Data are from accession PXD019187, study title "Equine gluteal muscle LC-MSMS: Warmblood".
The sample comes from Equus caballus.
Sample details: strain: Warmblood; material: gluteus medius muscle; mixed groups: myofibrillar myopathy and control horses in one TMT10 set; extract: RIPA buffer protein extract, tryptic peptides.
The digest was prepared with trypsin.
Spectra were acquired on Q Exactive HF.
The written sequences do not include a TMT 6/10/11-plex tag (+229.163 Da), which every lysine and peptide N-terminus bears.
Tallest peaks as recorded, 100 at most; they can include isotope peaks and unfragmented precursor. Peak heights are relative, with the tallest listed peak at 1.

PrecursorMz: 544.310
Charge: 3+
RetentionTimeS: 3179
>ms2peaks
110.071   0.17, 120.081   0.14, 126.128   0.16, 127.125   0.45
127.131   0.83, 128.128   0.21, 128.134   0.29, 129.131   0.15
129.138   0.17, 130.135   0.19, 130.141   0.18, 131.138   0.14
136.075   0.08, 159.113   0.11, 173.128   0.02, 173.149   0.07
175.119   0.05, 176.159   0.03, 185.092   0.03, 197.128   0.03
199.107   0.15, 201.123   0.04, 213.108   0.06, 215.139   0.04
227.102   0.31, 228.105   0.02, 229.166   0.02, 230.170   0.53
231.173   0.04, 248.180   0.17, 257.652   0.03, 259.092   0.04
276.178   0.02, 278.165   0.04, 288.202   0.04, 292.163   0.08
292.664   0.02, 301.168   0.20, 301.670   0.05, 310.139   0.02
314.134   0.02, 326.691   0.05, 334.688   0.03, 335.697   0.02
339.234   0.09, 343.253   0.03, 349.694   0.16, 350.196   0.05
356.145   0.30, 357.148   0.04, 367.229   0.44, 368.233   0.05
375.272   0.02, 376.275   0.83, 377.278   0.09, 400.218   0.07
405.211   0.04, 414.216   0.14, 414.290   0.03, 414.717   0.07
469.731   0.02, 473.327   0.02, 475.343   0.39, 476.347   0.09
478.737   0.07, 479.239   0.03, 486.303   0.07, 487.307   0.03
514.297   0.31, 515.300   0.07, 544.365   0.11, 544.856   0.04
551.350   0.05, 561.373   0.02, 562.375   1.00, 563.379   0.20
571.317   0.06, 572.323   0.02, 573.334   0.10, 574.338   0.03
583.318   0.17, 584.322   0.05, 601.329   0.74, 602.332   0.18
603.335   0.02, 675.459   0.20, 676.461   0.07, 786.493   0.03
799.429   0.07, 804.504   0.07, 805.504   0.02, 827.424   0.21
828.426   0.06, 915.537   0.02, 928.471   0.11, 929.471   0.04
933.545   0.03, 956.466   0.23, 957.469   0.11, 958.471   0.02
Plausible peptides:
1. HFSPEEISVK | 0.99
Intensity explained: 91% | Bond coverage: 9 of 9 | From protein: Heat shock protein beta-6 (HSPB6, A0A3Q2HPI8) | Position in protein: 77-86 | Organism: Equus caballus | Neutral mass: 1629.908 Da | Stretches of unproven order: none
Ions assigned:
110.071 → Imm-H
120.081 → Imm-F
126.128 → reporter ion
127.125 → reporter ion
127.131 → reporter ion
128.128 → reporter ion
128.134 → reporter ion
129.131 → reporter ion
129.138 → reporter ion
130.135 → reporter ion
130.141 → reporter ion
131.138 → reporter ion
173.128 → int. IS-CO
185.092 → int. SP
199.107 → int. PE-CO
201.123 → int. IS
227.102 → int. PE
228.105 → int. PE M+1
230.170 → tag ion
231.173 → tag ion M+1
257.652 → b2^2
259.092 → int. EE
292.163 → b3-H2O^2
292.664 → b3-H2O^2 M+1
301.168 → b3^2
301.670 → b3^2 M+1
314.134 → int. SPE
339.234 → a1
349.694 → b4^2
350.196 → b4^2 M+1
356.145 → int. PEE
357.148 → int. PEE M+1
367.229 → b1
368.233 → b1 M+1
376.275 → y1
377.278 → y1 M+1
405.211 → b5-H2O^2
414.216 → b5^2
414.717 → b5^2 M+1
469.731 → b6-H2O^2
475.343 → y2
476.347 → y2 M+1
478.737 → b6^2
479.239 → b6^2 M+1
486.303 → a2
487.307 → a2 M+1
514.297 → b2
515.300 → b2 M+1
544.365 → y3-H2O
562.375 → y3
563.379 → y3 M+1
573.334 → a3
574.338 → a3 M+1
583.318 → b3-H2O
584.322 → b3-H2O M+1
601.329 → b3
602.332 → b3 M+1
603.335 → b3 M+2
675.459 → y4
676.461 → y4 M+1
786.493 → y5-H2O
799.429 → a5
804.504 → y5
805.504 → y5 M+1
827.424 → b5
828.426 → b5 M+1
915.537 → y6-H2O
928.471 → a6
929.471 → a6 M+1
933.545 → y6
956.466 → b6
957.469 → b6 M+1
958.471 → b6 M+2